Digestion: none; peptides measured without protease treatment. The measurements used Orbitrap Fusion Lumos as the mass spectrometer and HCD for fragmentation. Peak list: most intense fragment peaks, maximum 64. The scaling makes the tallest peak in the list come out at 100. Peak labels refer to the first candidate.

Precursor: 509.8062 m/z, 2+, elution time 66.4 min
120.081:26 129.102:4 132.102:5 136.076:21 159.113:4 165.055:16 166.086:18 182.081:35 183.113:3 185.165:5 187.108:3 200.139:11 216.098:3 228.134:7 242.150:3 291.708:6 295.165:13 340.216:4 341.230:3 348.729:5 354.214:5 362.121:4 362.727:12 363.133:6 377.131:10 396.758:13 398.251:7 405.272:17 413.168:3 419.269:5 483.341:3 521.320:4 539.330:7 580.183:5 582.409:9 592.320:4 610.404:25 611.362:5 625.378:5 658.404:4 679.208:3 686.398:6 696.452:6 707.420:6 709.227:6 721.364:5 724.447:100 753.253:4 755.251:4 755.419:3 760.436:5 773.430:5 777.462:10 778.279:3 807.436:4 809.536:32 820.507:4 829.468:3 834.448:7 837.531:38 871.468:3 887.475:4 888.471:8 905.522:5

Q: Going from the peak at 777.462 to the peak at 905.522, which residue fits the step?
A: Gap of 128.060 observed, consistent with residue mass 128.059 for glutamine (Q).

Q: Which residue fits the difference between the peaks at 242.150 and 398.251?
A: Spacing 156.101 -> arginine (R), residue mass 156.101.

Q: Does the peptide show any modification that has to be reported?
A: No, nothing to report.

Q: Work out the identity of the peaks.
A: [(136.076, "immonium Y"), (182.081, "y1"), (200.139, "int. NL-28"), (228.134, "int. NL"), (242.150, "b2"), (295.165, "y2"), (354.214, "b6-17^2"), (362.727, "b6^2"), (398.251, "b3"), (419.269, "b7^2"), (582.409, "a5"), (610.404, "b5"), (696.452, "a6"), (707.420, "b6-17"), (724.447, "b6"), (760.436, "y6-17"), (777.462, "y6"), (809.536, "a7"), (820.507, "b7-17"), (837.531, "b7"), (905.522, "y7")]

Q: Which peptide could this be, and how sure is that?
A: LQRLVNLY, 99%

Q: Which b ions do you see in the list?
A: b2, b3, b5, b6 and b7.